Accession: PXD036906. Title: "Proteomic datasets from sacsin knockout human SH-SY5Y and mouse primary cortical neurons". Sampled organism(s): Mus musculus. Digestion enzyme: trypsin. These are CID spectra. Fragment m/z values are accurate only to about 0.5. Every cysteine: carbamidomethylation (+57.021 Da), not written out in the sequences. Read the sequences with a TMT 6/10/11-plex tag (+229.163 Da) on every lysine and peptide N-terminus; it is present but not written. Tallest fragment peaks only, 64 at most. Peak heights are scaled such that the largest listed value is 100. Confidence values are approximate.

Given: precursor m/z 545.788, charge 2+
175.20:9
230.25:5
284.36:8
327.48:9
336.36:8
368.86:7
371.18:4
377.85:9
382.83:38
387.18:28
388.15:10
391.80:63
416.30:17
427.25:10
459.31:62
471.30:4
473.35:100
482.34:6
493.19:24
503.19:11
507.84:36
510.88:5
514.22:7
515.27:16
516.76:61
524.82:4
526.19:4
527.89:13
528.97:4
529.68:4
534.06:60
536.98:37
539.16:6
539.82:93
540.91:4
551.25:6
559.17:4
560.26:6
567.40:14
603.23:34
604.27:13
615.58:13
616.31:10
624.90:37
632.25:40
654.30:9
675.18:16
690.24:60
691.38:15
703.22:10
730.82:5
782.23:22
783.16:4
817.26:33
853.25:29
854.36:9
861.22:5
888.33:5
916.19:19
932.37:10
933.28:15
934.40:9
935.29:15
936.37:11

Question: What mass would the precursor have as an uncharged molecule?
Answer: Neutral mass = 2 × (m/z − 1.00728) = 1089.561 Da.

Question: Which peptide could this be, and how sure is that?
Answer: GESEANVR (prob. 98%)

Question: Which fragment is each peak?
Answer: 175.20 is y1, 230.25 is y4 2+, 371.18 is y3-NH3, 416.30 is b2, 459.31 is y4, 503.19 is b3, 536.98 is prec-H2O 2+, 632.25 is b4, 675.18 is y6, 703.22 is b5, 817.26 is b6, 888.33 is a7, 916.19 is b7

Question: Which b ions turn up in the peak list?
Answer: b2, b3, b4, b5, b6 and b7.

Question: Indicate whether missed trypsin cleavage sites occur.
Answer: Zero.